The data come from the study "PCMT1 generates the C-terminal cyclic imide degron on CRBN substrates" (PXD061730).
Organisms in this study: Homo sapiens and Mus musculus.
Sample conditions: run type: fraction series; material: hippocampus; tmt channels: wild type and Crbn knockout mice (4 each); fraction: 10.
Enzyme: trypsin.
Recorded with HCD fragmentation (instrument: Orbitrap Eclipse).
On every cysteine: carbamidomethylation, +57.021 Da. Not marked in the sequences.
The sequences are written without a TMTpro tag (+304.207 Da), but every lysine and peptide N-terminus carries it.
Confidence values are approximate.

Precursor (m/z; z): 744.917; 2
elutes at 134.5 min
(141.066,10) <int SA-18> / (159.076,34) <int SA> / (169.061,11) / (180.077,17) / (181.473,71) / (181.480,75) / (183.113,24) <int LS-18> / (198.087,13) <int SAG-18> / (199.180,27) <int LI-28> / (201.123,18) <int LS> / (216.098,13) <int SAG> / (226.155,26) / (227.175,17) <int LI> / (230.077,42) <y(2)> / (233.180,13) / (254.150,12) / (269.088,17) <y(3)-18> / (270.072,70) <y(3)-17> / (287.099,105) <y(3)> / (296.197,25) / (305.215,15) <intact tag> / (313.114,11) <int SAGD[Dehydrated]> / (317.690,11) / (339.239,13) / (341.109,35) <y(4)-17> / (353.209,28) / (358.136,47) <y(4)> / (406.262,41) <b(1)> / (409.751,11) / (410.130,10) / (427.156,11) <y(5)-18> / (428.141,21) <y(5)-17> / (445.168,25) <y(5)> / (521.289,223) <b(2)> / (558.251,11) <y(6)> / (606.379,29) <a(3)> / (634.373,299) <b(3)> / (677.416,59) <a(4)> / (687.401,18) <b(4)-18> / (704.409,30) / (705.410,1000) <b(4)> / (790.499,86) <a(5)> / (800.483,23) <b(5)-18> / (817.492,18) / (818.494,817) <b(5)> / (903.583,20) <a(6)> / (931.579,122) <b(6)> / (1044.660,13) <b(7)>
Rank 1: TDLALILSAGD[Dehydrated]N [85%]
Explained intensity: 90%
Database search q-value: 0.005
Source protein: Calbindin (Calb1, P12658)
Position in protein: 250-261
Order taken from the database: D11-N12